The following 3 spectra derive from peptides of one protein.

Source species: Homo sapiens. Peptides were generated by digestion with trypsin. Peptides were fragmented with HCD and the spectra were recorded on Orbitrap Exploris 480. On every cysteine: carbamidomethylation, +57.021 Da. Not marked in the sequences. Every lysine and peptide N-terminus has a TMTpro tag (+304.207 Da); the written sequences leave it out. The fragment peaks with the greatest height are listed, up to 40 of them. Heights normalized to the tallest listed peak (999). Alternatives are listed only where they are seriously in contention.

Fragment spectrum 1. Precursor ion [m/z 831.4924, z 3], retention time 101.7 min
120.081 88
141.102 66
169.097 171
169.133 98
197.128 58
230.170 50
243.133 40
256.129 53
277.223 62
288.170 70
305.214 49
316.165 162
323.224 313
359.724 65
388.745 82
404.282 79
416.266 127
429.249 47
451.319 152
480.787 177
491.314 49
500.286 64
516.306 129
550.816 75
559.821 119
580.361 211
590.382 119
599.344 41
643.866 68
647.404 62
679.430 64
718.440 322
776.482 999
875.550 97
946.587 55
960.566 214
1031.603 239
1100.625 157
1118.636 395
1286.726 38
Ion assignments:
451.319 → y_1 +K
580.361 → y_2 +E
679.430 → y_3 +V
776.482 → y_4 +P
388.745 → y_4^2
875.550 → y_5 +V
946.587 → y_6 +A
404.282 → b_1 +V
491.314 → b_2 +S
590.382 → b_3 +V
718.440 → b_4 +Q
960.566 → b_6 +LE
1031.603 → b_7 +A
1118.636 → b_8 +S
1286.726 → b_10 +PA
1100.625 → b_8-18
141.102 → internal PA-28
169.097 → internal PA
169.133 → internal VP-28
197.128 → internal VP
243.133 → internal LE
256.129 → internal ASP
316.165 → internal PAF
429.249 → internal PAFL
500.286 → internal PAFLA
120.081 → Imm-F
305.214 → intact tag
Peptide: VSVQLEASPAFLAVPVEK, 99%

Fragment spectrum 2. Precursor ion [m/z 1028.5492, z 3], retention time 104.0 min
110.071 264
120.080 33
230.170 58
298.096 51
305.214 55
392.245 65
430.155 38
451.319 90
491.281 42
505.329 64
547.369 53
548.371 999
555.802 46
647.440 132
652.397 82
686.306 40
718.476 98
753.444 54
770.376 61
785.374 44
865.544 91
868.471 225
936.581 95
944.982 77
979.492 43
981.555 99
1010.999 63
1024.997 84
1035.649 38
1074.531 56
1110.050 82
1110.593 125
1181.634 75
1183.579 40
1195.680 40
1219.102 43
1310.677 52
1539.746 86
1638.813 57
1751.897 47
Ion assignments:
451.319 → y_1 +K
548.371 → y_2 +P
647.440 → y_3 +V
718.476 → y_4 +A
865.544 → y_5 +F
936.581 → y_6 +A
1035.649 → y_7 +V
1195.680 → y_8 +C
392.245 → b_1 +S
505.329 → b_2 +L
652.397 → b_3 +F
753.444 → b_4 +T
868.471 → b_5 +D
981.555 → b_6 +L
1110.593 → b_7 +E
1181.634 → b_8 +A
1310.677 → b_9 +E
1539.746 → b_11 +ND
1638.813 → b_12 +V
1751.897 → b_13 +L
944.982 → b_14^2 +H
1024.997 → b_15^2 +C
1074.531 → b_16^2 +V
1110.050 → b_17^2 +A
1183.579 → b_18^2 +F
1219.102 → b_19^2 +A
298.096 → internal HC
430.155 → internal AEND
110.071 → Imm-H
120.080 → Imm-F
305.214 → intact tag
Peptide: SLFTDLEAENDVLHCVAFAVPK, 99%

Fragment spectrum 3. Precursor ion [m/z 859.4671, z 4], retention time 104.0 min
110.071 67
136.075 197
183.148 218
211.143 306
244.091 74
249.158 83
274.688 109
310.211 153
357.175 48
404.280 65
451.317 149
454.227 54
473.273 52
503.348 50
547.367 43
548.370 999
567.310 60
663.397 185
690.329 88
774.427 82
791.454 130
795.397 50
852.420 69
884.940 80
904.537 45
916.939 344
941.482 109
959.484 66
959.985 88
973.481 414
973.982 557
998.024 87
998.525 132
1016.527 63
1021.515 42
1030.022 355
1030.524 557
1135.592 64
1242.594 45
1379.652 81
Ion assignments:
451.317 → y_1 +K
548.370 → y_2 +P
274.688 → y_2^2
663.397 → y_3 +D
791.454 → y_4 +Q
904.537 → y_5 +I
404.280 → b_1 +V
503.348 → b_2 +V
1242.594 → b_8
1379.652 → b_9 +H
690.329 → b_9^2
795.397 → b_11^2 +PL
852.420 → b_12^2 +N
916.939 → b_13^2 +E
973.481 → b_14^2 +L
1030.022 → b_15^2 +I
774.427 → y_4-17
1021.515 → b_15-17^2
183.148 → internal PL-28
211.143 → internal PL
244.091 → internal EN
310.211 → internal PLV
357.175 → internal LNE
454.227 → internal PLNE
473.273 → internal PLVY
567.310 → internal PLNEL
110.071 → Imm-H
136.075 → Imm-Y
973.982 → b_14^2+i
1030.524 → b_15^2+i
Peptide: VVSM(+15.99)DENFHPLNELIPLVYIQDPK, 99%

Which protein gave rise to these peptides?
Alpha-2-macroglobulin (A2M, P01023).

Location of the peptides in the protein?
SLFTDLEAENDVLHCVAFAVPK (72-93), VVSMDENFHPLNELIPLVYIQDPK (148-171), VSVQLEASPAFLAVPVEK (824-841).

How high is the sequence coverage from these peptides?
Of 1474 residues, they cover 64 (4%).